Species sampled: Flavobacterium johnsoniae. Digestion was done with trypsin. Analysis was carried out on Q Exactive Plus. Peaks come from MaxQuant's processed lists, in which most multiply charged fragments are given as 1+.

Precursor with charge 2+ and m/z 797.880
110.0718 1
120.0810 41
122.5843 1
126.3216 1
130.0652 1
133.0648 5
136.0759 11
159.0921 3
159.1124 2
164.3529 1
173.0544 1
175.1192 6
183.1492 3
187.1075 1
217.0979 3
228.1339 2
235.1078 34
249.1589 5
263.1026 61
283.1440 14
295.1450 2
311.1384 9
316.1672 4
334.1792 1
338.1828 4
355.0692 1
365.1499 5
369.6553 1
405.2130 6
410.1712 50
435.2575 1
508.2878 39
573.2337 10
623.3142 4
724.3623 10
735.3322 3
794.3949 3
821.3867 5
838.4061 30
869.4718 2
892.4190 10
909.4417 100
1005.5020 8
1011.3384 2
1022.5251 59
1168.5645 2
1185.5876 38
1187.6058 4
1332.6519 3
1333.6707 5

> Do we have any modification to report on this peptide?
The answer is no.

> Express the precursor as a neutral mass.
1593.745 Da, from (m/z − 1.00728) × 2.

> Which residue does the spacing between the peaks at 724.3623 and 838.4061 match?
Difference 114.0438, in line with asparagine (N) (residue mass 114.0429).

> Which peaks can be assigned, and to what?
{"175.1192": "y1 +R", "338.1828": "y2 +Y", "508.2878": "y4 +GL", "623.3142": "y5 +D", "724.3623": "y6 +T", "838.4061": "y7 +N", "909.4417": "y8 +A", "1022.5251": "y9 +I", "1185.5876": "y10 +Y", "1332.6519": "y11 +F", "263.1026": "b2 +DF", "410.1712": "b3 +F", "573.2337": "b4 +Y", "892.4190": "y8-NH3", "1005.5020": "y9-NH3", "1168.5645": "y10-NH3", "235.1078": "a2", "173.0544": "DG internal", "283.1440": "FY-CO internal", "295.1450": "FF internal", "311.1384": "FY internal", "120.0810": "immonium F", "136.0759": "immonium Y"}

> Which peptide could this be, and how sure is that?
DFFYIANTDGLYR
Probability: 0.99

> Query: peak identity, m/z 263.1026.
m/z 263.1026 is assigned as b2, that is, the first 2 residues (DF), charge 1+.

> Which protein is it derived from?
Glucose/arabinose dehydrogenase, beta-propeller fold (SAMN05444388_103413, A0A1M5LC69), residues 148 to 160 (other genes whose proteins hold it: 1).

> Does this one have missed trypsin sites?
Missed cleavages: none.

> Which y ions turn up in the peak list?
y1, y2, y4, y5, y6, y7, y8, y9, y10 and y11.